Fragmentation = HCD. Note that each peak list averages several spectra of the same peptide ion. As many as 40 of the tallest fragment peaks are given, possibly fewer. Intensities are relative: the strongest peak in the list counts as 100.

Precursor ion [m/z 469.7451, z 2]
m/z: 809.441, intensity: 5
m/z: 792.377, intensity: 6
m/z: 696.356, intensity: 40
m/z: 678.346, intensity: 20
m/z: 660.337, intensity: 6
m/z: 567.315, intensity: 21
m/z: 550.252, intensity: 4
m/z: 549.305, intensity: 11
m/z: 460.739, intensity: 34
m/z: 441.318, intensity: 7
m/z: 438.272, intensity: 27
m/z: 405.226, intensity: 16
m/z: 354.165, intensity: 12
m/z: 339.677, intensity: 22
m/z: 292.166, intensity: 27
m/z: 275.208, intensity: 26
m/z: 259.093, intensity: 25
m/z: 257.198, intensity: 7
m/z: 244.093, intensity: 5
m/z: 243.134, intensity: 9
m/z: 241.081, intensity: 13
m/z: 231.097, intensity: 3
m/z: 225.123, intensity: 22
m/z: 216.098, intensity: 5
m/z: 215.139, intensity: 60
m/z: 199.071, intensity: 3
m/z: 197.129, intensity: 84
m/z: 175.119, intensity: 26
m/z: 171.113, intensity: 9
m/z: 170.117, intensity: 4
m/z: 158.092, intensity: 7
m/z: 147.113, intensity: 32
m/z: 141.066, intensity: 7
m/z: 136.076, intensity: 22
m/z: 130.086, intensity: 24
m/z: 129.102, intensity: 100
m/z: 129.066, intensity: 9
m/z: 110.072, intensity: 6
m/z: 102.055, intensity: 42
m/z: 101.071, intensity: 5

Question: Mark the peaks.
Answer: 102.06: a1; 129.10: y1-H2O; 130.09: y1-NH3; 136.08: imm Y; 147.11: y1; 215.14: a2; 225.12: b2-H2O; 231.10: int(EE-CO); 241.08: int(EE-H2O); 243.13: b2; 257.20: y2-H2O; 259.09: int(EE); 275.21: y2; 292.17: int(YK); 339.68: y5-H2O++; 354.17: b3-H2O; 405.23: y6++; 438.27: y3; 460.74: prec-H2O++; 549.31: y4-H2O; 550.25: int(EEYK); 567.32: y4; 678.35: y5-H2O; 696.36: y5; 792.38: b6; 809.44: y6

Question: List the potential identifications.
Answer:
1. ELEEYKK (very strong)

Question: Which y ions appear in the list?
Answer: y1, y2, y3, y4, y5 and y6.